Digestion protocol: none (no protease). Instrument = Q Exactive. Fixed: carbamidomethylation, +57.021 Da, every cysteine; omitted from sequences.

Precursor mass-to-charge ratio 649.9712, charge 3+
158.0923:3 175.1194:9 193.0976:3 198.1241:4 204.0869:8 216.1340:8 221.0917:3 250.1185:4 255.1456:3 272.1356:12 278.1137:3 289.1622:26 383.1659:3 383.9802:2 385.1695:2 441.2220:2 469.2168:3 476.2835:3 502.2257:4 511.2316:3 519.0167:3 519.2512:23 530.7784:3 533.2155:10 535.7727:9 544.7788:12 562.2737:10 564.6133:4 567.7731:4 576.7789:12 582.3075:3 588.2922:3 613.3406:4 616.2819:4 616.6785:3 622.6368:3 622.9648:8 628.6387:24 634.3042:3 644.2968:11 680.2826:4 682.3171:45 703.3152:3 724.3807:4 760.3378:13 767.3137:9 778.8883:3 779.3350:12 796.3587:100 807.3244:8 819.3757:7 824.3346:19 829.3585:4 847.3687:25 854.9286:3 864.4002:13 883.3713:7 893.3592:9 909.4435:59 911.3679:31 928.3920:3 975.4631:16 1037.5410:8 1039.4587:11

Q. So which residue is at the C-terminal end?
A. R, that is, arginine.

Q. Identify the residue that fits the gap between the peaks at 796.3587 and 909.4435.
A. The residue matching the gap of 113.0848 is leucine or isoleucine (L/I), residue mass 113.0841.

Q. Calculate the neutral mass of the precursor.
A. 1946.892 Da, which is the difference m/z − 1.00728 multiplied by 3.

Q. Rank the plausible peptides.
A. RDNM[+15.9949]FSGSKINYTENR - high, 99%

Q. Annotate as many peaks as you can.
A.
  158.09 y1-NH3
  175.12 y1
  198.12 SK-H2O internal
  216.13 SK internal
  250.12 NY-CO internal
  272.14 b2
  278.11 NY internal
  289.16 y2
  469.22 b4-CH4SO
  502.23 y4-NH3
  511.23 b9-H2O^2+
  519.25 y4
  533.22 b4
  567.77 b10-H2O^2+
  576.78 b10^2+
  616.28 b5-CH4SO
  628.64 prec-CH4SO^3+
  644.30 prec-NH3^3+
  680.28 b5
  682.32 y5
  703.32 b6-CH4SO
  760.34 b7-CH4SO
  767.31 b6
  779.34 y6-NH3
  796.36 y6
  824.33 b7
  847.37 b8-CH4SO
  883.37 a8
  893.36 b8-H2O
  909.44 y7
  911.37 b8
  975.46 b9-CH4SO
  1037.54 y8
  1039.46 b9

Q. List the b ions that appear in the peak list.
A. b2, b4, b5, b6, b7, b8, b9 and b10.